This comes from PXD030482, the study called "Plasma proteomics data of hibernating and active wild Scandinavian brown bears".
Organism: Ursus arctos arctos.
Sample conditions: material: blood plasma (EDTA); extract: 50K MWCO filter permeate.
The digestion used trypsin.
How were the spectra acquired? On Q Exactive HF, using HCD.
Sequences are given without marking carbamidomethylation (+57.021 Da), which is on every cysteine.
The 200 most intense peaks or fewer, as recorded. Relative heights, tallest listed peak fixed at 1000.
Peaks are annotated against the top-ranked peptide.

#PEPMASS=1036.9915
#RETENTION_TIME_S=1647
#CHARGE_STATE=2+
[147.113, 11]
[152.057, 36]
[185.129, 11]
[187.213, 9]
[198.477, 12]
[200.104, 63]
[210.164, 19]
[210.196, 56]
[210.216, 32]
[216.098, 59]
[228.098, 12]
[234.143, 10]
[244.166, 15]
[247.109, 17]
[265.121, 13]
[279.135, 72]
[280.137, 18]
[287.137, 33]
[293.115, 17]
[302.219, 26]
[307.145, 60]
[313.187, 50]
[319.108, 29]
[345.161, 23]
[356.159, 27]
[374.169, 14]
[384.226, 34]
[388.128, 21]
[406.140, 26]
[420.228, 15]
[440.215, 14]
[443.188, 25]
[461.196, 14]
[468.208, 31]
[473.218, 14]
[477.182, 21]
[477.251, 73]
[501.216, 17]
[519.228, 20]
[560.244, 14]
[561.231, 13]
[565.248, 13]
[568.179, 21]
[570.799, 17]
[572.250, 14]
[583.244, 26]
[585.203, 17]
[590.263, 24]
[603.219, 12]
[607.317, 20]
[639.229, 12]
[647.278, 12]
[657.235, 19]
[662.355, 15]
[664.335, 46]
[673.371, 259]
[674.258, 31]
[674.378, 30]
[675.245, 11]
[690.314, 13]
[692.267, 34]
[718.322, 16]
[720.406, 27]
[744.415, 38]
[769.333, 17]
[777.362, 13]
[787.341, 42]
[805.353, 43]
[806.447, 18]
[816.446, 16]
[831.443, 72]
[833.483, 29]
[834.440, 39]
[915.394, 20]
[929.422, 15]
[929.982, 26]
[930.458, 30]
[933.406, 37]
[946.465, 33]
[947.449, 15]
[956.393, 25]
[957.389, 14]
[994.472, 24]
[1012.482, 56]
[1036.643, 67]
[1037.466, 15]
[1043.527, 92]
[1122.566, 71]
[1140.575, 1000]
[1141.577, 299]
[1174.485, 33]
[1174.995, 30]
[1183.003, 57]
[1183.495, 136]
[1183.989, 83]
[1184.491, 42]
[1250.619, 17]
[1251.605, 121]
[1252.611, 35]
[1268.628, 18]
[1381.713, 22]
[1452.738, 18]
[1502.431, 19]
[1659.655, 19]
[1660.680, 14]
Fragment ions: y1 +K (147.11), y2 +C (307.15), y3 +L (420.23), y4 +G (477.25), y6 +PV (673.37), y7 +A (744.42), y8 +S (831.44), y9 +D (946.47), y10 +P (1043.53), y11 +P (1140.58), y11 2+ (570.80), y12 +Q (1268.63), y13 +L (1381.71), y14 +A (1452.74), b2 +SQ (216.10), b3 +A (287.14), b4 +S (374.17), b5 +S (461.20), b7 +CA (692.27), b8 +L (805.35), b9 +Q (933.41), y9-NH3 (929.42), y11-H2O (1122.57), y12-H2O (1250.62), y12-NH3 (1251.61), b4-H2O (356.16), b5-H2O (443.19), b6-H2O (603.22), b7-H2O (674.26), b7-NH3 (675.25), b8-H2O (787.34), b9-H2O (915.39), a8 (777.36), internal AL (185.13), internal QA (200.10), internal ALQ (313.19), internal SCA (319.11), internal CAL (345.16), internal ASSC (406.14), internal PPDSA (468.21), internal CALQ (473.22), y6 isotope (674.38), y11 isotope (1141.58), y12-NH3 isotope (1252.61)
Peptide: SQASSCALQPPDSAPVGLCK
Estimated confidence: high, 99%
Chemical formula: C85H141N25O31S2 | Error: +0.9 ppm | Intensity explained: 65% | Cleavages seen: 17 of 19 | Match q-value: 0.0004 | Residues whose order the peaks leave open: S1-Q2, P15-V16